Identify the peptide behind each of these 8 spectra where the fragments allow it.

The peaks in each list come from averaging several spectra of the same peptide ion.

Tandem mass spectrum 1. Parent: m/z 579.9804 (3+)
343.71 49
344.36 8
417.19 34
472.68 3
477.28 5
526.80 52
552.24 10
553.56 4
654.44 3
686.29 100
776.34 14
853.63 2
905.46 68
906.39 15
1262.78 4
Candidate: [+304.2054]-WGDIEFPLPFGR
How sure: very likely
Annotated peaks: 343.71 is y6(2+), 417.19 is y7(2+), 472.68 is y8-18(2+), 526.80 is b6(2+), 686.29 is y6, 776.34 is b4, 905.46 is b5, 906.39 is b5 iso1, 1262.78 is b8

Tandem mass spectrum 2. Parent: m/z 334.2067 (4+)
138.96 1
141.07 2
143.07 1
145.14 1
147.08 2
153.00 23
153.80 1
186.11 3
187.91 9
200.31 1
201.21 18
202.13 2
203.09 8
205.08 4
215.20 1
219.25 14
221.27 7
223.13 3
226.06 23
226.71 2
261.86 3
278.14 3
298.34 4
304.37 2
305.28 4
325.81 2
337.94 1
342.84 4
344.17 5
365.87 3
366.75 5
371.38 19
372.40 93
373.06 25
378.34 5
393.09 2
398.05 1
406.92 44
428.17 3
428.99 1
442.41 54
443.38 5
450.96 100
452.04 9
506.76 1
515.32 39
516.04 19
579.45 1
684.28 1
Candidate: [+304.2054]-HIEAGAK[+304.2054]
How sure: likely
Lower-ranked matches: [+304.2054]-HLQ[+0.9840]AGAK[+304.2054] (long shot)
Another sequence also explains some of the peaks.
Annotated peaks under the best match: 226.06 is y1(2+), 261.86 is y2(2+), 278.14 is b2(2+), 342.84 is b3(2+), 378.34 is b4(2+), 406.92 is b5(2+), 442.41 is b6(2+) or b1

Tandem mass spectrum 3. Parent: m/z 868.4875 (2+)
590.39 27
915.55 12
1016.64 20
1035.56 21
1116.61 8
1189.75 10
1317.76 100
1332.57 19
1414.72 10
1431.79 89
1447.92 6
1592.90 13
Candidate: [+304.2054]-DLGMTVLVSQVNR
How sure: toss-up
Annotated peaks: 590.39 is b3, 1016.64 is b7-18, 1116.61 is b8-17, 1447.92 is b11

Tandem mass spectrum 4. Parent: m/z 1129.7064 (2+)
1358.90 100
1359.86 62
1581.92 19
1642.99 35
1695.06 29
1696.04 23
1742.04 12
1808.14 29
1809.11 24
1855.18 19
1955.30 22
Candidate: [+304.2054]-VLVVANPANTNALILK[+304.2054]
How sure: very likely
Annotated peaks: 1358.90 is y10, 1359.86 is y10 iso1, 1581.92 is b13, 1642.99 is y13, 1695.06 is b14, 1696.04 is b14 iso1, 1742.04 is y14, 1808.14 is b15, 1809.11 is b15 iso1, 1855.18 is y15

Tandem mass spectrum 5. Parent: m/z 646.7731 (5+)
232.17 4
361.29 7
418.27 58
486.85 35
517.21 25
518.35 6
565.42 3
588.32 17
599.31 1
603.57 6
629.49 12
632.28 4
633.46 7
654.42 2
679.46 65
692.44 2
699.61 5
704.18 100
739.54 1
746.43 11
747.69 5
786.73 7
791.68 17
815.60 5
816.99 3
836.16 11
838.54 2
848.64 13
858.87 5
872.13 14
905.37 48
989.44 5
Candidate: [+304.2054]-TLGGILLPSTAQSK[+304.2054]PQGGEVVAVGEGR
How sure: very likely
Annotated peaks: 232.17 is y2, 361.29 is y3, 418.27 is y4, 486.85 is y10(2+) or b7(2+), 517.21 is y5, 518.35 is y5 iso1, 588.32 is y6, 629.49 is b10(2+), 633.46 is b4, 746.43 is b5

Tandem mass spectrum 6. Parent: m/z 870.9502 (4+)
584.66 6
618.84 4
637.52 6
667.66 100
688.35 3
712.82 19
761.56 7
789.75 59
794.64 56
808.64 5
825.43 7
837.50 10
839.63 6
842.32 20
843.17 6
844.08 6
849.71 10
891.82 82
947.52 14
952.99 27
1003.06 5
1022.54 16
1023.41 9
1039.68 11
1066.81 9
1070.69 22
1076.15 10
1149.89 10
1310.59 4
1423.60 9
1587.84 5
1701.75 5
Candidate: [+304.2054]-GNSC[+57.0215]GGGQSSLDYLFGGDAPAPK[+304.2054]PVPAPR
How sure: toss-up
Annotated peaks: 618.84 is y9(2+), 667.66 is y10(2+), 712.82 is b12(2+), 794.64 is b13(2+), 808.64 is y14-18(2+), 837.50 is b6, 842.32 is b14-18(2+) or b14-17(2+), 947.52 is y16(2+), 952.99 is b16(2+), 1022.54 is b8, 1023.41 is b8 iso1, 1423.60 is b23(2+), 1587.84 is b13

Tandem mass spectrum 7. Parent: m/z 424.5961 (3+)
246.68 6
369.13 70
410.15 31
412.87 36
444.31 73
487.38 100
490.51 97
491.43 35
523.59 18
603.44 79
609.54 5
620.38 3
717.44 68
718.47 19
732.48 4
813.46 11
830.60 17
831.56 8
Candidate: [+304.2054]-HLNITLTR
How sure: near certain
Annotated peaks: 603.44 is y5, 717.44 is y6, 718.47 is y6 iso1, 813.46 is y7-17, 830.60 is y7, 831.56 is y7 iso1

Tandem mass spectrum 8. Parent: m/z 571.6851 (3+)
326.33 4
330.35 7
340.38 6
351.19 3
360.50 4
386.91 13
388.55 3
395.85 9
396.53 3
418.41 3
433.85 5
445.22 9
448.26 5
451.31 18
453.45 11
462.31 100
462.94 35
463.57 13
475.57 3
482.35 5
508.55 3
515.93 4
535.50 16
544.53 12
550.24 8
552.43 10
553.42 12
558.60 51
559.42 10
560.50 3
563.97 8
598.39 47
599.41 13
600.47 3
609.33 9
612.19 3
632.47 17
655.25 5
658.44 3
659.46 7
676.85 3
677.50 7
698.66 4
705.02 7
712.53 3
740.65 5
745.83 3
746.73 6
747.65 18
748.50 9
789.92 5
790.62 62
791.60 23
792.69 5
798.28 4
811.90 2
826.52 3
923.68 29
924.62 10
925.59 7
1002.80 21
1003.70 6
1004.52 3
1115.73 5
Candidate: [+304.2054]-LTGTIPDIFK[+304.2054]
How sure: near certain
Annotated peaks: 386.91 is b5-18(2+), 395.85 is b5(2+), 418.41 is b1, 451.31 is y1, 453.45 is y5-18(2+), 462.31 is y5(2+), 558.60 is b8(2+), 598.39 is y2, 599.41 is y2 iso1, 659.46 is b4-18, 677.50 is b4, 790.62 is b5, 791.60 is b5 iso1, 826.52 is y4, 923.68 is y5, 924.62 is y5 iso1, 1002.80 is b7, 1003.70 is b7 iso1, 1115.73 is b8

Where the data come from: The sample analysed here came from Arabidopsis thaliana. The peptide ions were fragmented by CID. Expect fragment mass errors of up to 0.5 m/z.